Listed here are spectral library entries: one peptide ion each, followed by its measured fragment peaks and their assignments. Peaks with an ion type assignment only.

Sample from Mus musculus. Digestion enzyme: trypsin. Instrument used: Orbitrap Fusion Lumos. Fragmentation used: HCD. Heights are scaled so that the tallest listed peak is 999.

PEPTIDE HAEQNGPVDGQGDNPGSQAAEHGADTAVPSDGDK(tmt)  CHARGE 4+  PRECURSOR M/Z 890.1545
157.097 (47) int(PS-CO)
181.108 (26) a2+
185.092 (59) int(PS)
209.103 (111) b2+
230.170 (140) cleaved tag
282.109 (27) int(PSD-H2O)
300.118 (55) int(PSD)
319.137 (31) b6++
320.135 (87) b3-H2O+
338.146 (56) b3+
376.276 (320) y1+
415.215 (46) y6-H2O++
424.222 (371) y6++
466.205 (62) b4+
491.302 (66) y2+
548.324 (409) y3+
580.247 (93) b5+
637.268 (167) b6+
663.351 (251) y4+
750.383 (368) y5+
816.362 (44) b8-NH3+
829.425 (64) y6-H2O+
833.389 (148) b8+
847.435 (999) y6+
930.402 (51) b19++
931.395 (55) b9-NH3+
948.415 (145) b9+
1021.428 (43) b21-H2O++
1090.461 (44) b22-NH3++
1133.494 (86) b11+
1220.510 (36) b25++
1262.025 (58) b26-H2O++
1297.548 (34) b27-H2O++
1305.541 (86) b13+
1361.684 (31) y12+
1401.567 (31) b14-H2O+
1402.566 (57) b14-NH3+
1419.591 (143) b14+
Match confidence: firm

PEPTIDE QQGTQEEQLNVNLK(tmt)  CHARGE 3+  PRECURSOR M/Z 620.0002
186.123 (99) int(NV-CO)
200.139 (46) int(LN-CO)
214.119 (79) int(NV)
228.134 (137) int(LN)
230.170 (404) cleaved tag
239.114 (56) b2-H2O+
240.098 (202) b2-NH3+
241.082 (123) int(EE-H2O)
258.108 (112) int(QE)
259.092 (64) int(EE)
297.119 (67) b3-NH3+
369.140 (101) int(QEE-H2O)
376.276 (916) y1+
387.151 (64) int(QEE)
397.183 (95) b4-H2O+
398.167 (137) b4-NH3+
415.193 (82) b4+
489.359 (540) y2+
525.242 (124) b5-H2O+
526.225 (92) b5-NH3+
543.252 (92) b5+
586.376 (218) y3-NH3+
603.402 (999) y3+
654.284 (152) b6-H2O+
655.268 (154) b6-NH3+
672.294 (176) b6+
685.444 (45) y4-NH3+
702.470 (280) y4+
783.326 (146) b7-H2O+
784.312 (58) b7-NH3+
799.487 (128) y5-NH3+
801.336 (97) b7+
816.513 (257) y5+
911.383 (203) b8-H2O+
912.371 (50) b8-NH3+
912.571 (78) y6-NH3+
929.394 (113) b8+
929.597 (71) y6+
Match confidence: firm

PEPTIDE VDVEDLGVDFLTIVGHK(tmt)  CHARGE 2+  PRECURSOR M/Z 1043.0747
120.081 (57) F immonium
187.107 (164) a2+
201.123 (116) int(VE-CO)
215.102 (276) b2+
229.118 (116) int(VE)
230.170 (312) cleaved tag
235.108 (35) int(DF-CO)
245.077 (116) int(ED)
263.102 (56) int(DF)
272.124 (80) int(GVD)
286.140 (81) int(DLG)
314.171 (82) b3+
340.151 (45) int(EDL-H2O)
344.145 (265) int(DVE)
358.161 (40) int(EDL)
376.276 (567) y1+
385.209 (79) int(DLGV)
443.214 (57) b4+
459.173 (176) int(DVED)
477.234 (48) int(DFLT)
513.335 (393) y2+
540.231 (37) b5-H2O+
558.240 (98) b5+
570.356 (999) y3+
669.425 (609) y4+
728.346 (81) b7+
782.508 (220) y5+
865.549 (46) y6-H2O+
883.556 (326) y6+
996.640 (159) y7+
1143.709 (164) y8+
1258.735 (181) y9+
1259.739 (278) y9+ 13C
1357.802 (58) y10+
1358.807 (89) y10+ 13C
1414.828 (120) y11+
Match confidence: firm

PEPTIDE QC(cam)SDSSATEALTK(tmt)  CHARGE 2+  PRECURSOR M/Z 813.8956
203.066 (111) int(SD)
230.170 (412) cleaved tag
248.070 (46) int(C(cam)S)
261.101 (53) a2+
271.086 (150) b2-H2O+
272.070 (494) b2-NH3+
289.096 (185) b2+
302.134 (70) int(ATE)
358.118 (77) b3-H2O+
359.102 (136) b3-NH3+
363.097 (69) int(C(cam)SD)
376.128 (58) b3+
376.276 (679) y1+
473.145 (297) b4-H2O+
474.129 (329) b4-NH3+
477.323 (999) y2+
560.176 (64) b5-H2O+
561.161 (164) b5-NH3+
572.397 (95) y3-H2O+
590.408 (673) y3+
647.208 (70) b6-H2O+
661.444 (936) y4+
772.476 (151) y5-H2O+
790.487 (626) y5+
804.890 (285) p-H2O++
873.523 (56) y6-H2O+
891.534 (899) y6+
944.561 (81) y7-H2O+
948.335 (73) b9-H2O+
962.571 (528) y7+
1019.372 (80) b10-H2O+
1031.593 (87) y8-H2O+
1049.604 (453) y8+
1118.623 (77) y9-H2O+
1136.635 (385) y9+
1233.652 (44) y10-H2O+
1251.662 (131) y10+
1320.686 (61) y11-H2O+
1338.694 (368) y11+
Match confidence: firm

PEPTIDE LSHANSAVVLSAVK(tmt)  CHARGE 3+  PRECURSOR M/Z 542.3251
159.076 (45) int(SA)
173.128 (51) a2+
183.113 (68) b2-H2O+
185.165 (75) int(VL-CO)
201.123 (59) b2+
209.103 (37) int(HA)
213.160 (35) int(VL)
230.170 (255) cleaved tag
320.172 (38) b3-H2O+
338.182 (109) b3+
376.276 (999) y1+
409.219 (94) b4+
410.178 (42) int(SHAN)
475.344 (834) y2+
523.263 (79) b5+
546.382 (425) y3+
592.284 (73) b6-H2O+
610.294 (118) b6+
615.403 (33) y4-H2O+
633.413 (772) y4+
653.337 (54) a7+
663.321 (204) b7-H2O+
681.332 (406) b7+
728.486 (39) y5-H2O+
746.498 (177) y5+
752.405 (83) a8+
762.389 (87) b8-H2O+
780.400 (634) b8+
861.456 (30) b9-H2O+
879.468 (198) b9+
Match confidence: firm

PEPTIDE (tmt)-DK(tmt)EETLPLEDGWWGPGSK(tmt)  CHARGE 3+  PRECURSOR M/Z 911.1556
159.092 (241) W immonium
183.149 (63) int(LP-CO)
211.144 (44) int(LP)
230.170 (190) cleaved tag
309.195 (83) y4++
340.187 (39) int(PLE)
345.197 (47) b1+
376.276 (134) y1+
416.253 (39) b3++
455.214 (58) int(PLED)
463.308 (107) y2+
480.774 (120) b4++
512.236 (36) int(PLEDG)
520.330 (147) y3+
522.293 (67) b5-H2O++
531.298 (242) b5++
578.835 (70) b6-H2O++
587.840 (383) b6++
617.382 (534) y4+
636.366 (160) b7++
656.394 (38) y5-H2O+
674.404 (999) y5+
692.908 (147) b8++
757.430 (127) b9++
805.938 (39) b10-H2O++
814.943 (257) b10++
831.497 (62) b3+
834.448 (32) b11-H2O++
843.454 (272) b11++
860.483 (384) y6+
932.545 (45) a4+
936.493 (38) b12++
960.540 (137) b4+
1033.593 (82) a5+
1043.576 (91) b5-H2O+
1046.562 (39) y7+
1061.588 (300) b5+
1103.583 (120) y8+
1146.676 (171) a6+
1156.661 (86) b6-H2O+
1174.671 (391) b6+
1218.610 (51) y9+
1347.653 (30) y10+
1384.809 (41) b8+
1557.789 (44) y12+
1628.876 (82) b10+
1685.896 (85) b11+
Match confidence: firm